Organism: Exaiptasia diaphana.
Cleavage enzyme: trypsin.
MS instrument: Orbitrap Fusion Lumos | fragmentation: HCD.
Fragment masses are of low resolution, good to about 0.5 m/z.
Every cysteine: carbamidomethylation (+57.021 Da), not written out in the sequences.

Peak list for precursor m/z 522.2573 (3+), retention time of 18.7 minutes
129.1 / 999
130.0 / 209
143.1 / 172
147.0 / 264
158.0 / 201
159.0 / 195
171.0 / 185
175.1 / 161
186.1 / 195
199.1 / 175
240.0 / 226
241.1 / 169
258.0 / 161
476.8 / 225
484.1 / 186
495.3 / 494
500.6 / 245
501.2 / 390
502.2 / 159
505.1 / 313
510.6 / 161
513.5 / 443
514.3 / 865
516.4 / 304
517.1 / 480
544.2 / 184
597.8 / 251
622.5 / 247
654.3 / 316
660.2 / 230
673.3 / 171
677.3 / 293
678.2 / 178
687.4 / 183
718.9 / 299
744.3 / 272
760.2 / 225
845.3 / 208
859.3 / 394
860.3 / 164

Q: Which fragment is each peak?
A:
175.1,y1 +R
677.3,y5
476.8,y7^2 +KM[Oxidation]
597.8,y9^2 +LE
654.3,y10^2 +L
718.9,y11^2 +E
258.0,b2 +KE
186.1,b3^2 +L
544.2,y4-H2O
660.2,y5-NH3
240.0,b2-H2O
622.5,b10-H2O^2
516.4,precursor-H2O^3

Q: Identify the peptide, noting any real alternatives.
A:
1) KELLEKM[Oxidation]DEEER 0.99

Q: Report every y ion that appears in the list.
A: y1, y5, y7, y9, y10 and y11.

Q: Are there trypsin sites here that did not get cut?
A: Missed sites: 2, after K1 and K6.